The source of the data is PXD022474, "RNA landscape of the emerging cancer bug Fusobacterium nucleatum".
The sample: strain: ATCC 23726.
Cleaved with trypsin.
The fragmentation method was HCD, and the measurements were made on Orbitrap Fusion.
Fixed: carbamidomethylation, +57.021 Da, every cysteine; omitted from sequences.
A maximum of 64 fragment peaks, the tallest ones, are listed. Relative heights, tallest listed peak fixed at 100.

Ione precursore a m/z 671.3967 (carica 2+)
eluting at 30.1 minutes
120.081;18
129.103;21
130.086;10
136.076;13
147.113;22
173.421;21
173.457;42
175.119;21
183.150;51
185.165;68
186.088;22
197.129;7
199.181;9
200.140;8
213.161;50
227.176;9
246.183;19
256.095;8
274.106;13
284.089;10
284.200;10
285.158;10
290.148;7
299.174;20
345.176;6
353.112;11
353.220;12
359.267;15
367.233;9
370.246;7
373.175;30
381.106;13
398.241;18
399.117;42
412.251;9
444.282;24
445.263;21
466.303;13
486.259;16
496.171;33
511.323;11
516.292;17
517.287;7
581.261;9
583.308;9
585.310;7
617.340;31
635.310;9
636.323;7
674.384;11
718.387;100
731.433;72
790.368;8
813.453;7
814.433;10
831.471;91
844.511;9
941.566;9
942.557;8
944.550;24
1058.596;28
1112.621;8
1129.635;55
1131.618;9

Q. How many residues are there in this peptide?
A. Number of residues: 13.

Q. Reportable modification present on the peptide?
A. Negative.

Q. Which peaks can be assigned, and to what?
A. {"175.119": "y(1) +R", "516.292": "y(5)", "617.340": "y(6) +T", "718.387": "y(7) +T", "831.471": "y(8) +L", "944.550": "y(9) +L", "1058.596": "y(10) +N", "1129.635": "y(11) +A", "213.161": "b(2) +LV", "284.200": "b(3) +A", "398.241": "b(4) +N", "511.323": "b(5) +L", "813.453": "y(8)-H2O", "814.433": "y(8)-NH3", "1112.621": "y(11)-NH3", "185.165": "a(2)", "370.246": "a(4)", "186.088": "int(AN)", "199.181": "int(LL-CO)", "227.176": "int(LL)", "285.158": "int(VAN)", "299.174": "int(ANL)"}

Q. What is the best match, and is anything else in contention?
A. LVANLLTTAGVNR (99%)

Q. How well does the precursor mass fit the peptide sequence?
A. A theoretical m/z of 671.3961 puts the error at +0.9 ppm.

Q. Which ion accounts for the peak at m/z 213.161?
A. The m/z 213.161 peak is b(2), meaning the first 2 residues (LV), charge 1+.